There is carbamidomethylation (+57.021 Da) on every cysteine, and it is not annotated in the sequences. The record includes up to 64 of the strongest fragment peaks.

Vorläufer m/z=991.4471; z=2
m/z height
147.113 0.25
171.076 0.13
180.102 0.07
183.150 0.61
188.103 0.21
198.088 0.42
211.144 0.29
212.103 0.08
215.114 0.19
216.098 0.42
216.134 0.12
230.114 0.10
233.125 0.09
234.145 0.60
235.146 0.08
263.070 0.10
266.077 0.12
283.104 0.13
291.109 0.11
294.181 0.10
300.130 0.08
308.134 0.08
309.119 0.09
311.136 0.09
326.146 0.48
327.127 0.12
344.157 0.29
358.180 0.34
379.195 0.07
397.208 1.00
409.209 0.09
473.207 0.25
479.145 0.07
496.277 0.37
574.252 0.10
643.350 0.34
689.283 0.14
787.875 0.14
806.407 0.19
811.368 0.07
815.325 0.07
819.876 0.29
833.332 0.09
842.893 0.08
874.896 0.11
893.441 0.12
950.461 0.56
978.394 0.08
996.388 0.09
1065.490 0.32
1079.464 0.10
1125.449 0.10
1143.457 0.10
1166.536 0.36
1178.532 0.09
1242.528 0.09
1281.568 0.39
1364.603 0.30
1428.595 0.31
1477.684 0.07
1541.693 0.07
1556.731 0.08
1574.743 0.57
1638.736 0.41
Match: NTQPIM[Oxidation]N[Deamidated]TN[Deamidated]GSYFVYSK
Probability correct: 99%
Mods: oxidation on M6, deamidation on N7 and deamidation on N9 | Chemical formula: C87H128N20O31S | Mass error: +1.1 ppm | Measured neutral mass: 1980.880 Da
Peaks accounted for: 397.208: y3; 183.150: int(PI-CO); 234.145: y2; 1574.743: y14-CH4SO; 950.461: y8; 326.146: b3-H2O; 198.088: b2-H2O; 216.098: b2; 1638.736: y14; 1281.568: y11; 496.277: y4; 1166.536: y10; 358.180: int(PIM[Oxidation]); 643.350: y5; 1065.490: y9; 1428.595: y12; 1364.603: y12-CH4SO; 819.876: y14^2; 344.157: b3; 211.144: int(PI); 147.113: y1; 473.207: int(PIM[Oxidation]N[Deamidated]); 188.103: a2; 806.407: y6; 787.875: y14-CH4SO^2; 689.283: int(PIM[Oxidation]N[Deamidated]TN[Deamidated]); 216.134: y2-H2O; 327.127: b3-NH3; 893.441: y7; 874.896: y15-H2O^2; 263.070: int(M[Oxidation]N[Deamidated]); 574.252: int(PIM[Oxidation]N[Deamidated]T); 230.114: int(TQ); 311.136: int(YF); 235.146: y2+i; 212.103: int(TQ-H2O); 1541.693: y13; 379.195: y3-H2O; 1477.684: y13-CH4SO; 479.145: int(M[Oxidation]N[Deamidated]TN[Deamidated])

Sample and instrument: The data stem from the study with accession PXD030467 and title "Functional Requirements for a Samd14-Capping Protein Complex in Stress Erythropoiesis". HA-agarose pulldown from NP-40 lysates, SDS-PAGE in-gel reduction, alkylation, trypsin digestion; LC-MS/MS on a 2 h gradient, Waters CSH C18 column, U3000 nanoRSLC coupled to Q Exactive HF. Experimental condition: organism: Mus musculus; material: G1E-ΔEnh cells, anti-HA pulldown.